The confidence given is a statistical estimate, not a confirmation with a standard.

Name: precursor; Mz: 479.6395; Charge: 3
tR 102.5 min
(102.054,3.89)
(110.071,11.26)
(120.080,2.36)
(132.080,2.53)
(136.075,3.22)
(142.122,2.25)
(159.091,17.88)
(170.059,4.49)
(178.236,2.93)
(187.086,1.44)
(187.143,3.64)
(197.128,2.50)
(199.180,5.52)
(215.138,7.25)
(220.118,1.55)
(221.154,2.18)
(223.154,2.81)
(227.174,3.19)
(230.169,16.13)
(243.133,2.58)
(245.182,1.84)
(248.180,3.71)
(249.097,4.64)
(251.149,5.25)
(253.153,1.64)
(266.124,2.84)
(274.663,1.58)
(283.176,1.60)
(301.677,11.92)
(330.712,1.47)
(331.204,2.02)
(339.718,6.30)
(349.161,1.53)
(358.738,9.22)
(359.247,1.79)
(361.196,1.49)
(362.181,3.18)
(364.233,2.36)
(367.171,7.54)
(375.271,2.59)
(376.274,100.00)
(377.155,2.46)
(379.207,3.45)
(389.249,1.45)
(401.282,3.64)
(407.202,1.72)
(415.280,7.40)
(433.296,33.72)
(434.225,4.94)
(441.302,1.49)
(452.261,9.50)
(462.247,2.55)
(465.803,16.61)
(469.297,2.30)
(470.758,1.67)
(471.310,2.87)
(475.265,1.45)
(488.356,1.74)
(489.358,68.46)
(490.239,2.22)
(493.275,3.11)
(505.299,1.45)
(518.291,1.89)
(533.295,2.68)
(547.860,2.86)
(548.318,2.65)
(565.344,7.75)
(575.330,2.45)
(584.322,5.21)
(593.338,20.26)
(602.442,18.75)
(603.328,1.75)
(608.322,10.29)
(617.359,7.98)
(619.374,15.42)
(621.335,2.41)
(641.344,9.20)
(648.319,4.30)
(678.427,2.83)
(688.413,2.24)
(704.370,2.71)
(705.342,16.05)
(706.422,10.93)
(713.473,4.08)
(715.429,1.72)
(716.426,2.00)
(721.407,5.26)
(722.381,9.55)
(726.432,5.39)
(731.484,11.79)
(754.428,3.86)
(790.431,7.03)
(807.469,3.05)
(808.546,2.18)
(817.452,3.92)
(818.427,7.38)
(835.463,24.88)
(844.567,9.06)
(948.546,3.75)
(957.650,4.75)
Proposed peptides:
1. LTQHLLELLK(+229.16): very strong, 99%
Monoisotopic mass: 1435.8965 Da | Bond coverage: 8 of 9 | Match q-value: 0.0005 | Source protein: Thioesterase domain-containing protein (ACOT13, A0ABI7ZDU6) | Residues: 4-13 | Organism: Felis catus
What each peak is:
y1	376.274
y2	489.358
y2(2+)	245.182
y3	602.442
y4	731.484
y5	844.567
y6	957.650
y7(2+)	547.860
b2	215.138
b5	593.338
b6	706.422
b7	835.463
b8	948.546
y1-NH3	359.247
y4-H2O	713.473
b2-H2O	197.128
b4-H2O	462.247
b5-H2O	575.330
b6-H2O	688.413
b7-H2O	817.452
a2	187.143
a5	565.344
a6	678.427
a7	807.469
internal-LL-CO	199.180
internal-HL-CO	223.154
internal-LL	227.174
internal-LE	243.133
internal-HL	251.149
internal-QH	266.124
internal-TQH-H2O	349.161
internal-HLL	364.233
internal-TQH	367.171
internal-QHL	379.207
internal-LLEL	469.297
internal-HLLE	493.275
Imm-E	102.054
Imm-H	110.071
tag ion	230.169

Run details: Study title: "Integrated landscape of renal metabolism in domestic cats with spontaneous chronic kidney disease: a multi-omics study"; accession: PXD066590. Source species: Felis catus. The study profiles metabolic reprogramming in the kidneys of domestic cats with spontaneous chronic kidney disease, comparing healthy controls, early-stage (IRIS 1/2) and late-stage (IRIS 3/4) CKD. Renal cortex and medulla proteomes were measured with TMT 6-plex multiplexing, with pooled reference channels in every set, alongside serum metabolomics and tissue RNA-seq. Sample details: material: kidney cortex. Cleaved with trypsin. Which instrument? Orbitrap Fusion Lumos.